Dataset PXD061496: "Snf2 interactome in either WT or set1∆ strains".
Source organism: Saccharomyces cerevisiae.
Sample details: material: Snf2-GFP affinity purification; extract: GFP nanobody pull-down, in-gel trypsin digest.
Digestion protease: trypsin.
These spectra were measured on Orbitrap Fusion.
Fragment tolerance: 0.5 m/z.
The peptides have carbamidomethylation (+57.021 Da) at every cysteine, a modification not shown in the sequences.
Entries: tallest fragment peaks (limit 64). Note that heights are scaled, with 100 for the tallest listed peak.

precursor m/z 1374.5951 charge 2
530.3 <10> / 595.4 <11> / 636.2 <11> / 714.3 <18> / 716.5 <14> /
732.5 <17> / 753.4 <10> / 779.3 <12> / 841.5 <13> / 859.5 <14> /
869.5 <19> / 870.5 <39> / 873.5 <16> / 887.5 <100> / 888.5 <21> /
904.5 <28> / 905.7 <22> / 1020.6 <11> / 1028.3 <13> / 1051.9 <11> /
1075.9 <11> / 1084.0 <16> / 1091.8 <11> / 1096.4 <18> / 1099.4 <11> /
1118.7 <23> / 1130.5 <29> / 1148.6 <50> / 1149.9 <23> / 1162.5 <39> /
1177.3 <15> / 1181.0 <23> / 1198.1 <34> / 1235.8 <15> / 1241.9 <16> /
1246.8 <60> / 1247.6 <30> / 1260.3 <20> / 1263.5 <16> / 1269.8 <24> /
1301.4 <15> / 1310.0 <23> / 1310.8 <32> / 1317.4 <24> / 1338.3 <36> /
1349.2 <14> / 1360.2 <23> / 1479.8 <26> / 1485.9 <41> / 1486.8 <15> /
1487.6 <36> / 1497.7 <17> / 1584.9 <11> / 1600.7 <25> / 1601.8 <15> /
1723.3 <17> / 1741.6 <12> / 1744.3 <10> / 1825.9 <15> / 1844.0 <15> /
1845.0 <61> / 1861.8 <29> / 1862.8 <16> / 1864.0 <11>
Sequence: KYDEITHPPSTTDDEN(+0.98)GDKNDNGGK [more likely than not] / KYDEITHPPSTTDDENGDKNDN(+0.98)GGK [less likely]
The peaks do not settle the modification site.
Source protein: SWI/SNF complex subunit SWI3 (SWI3, P32591)
Protein positions: 463-487
Measured neutral mass: 2747.176 Da
Ions assigned (best match): 732.5: y7 or b6-H2O; 859.5: a7; 869.5: b7-H2O; 870.5: b7-NH3; 887.5: b7; 888.5: b7 isotope; 904.5: y9; 1148.6: y11; 1241.9: a11; 1263.5: y12; 1269.8: b11; 1310.8: y24++; 1479.8: y14; 1485.9: b13; 1486.8: b13 isotope; 1600.7: b14; 1601.8: b14 isotope; 1845.0: b16; 1861.8: y18; 1862.8: y18 isotope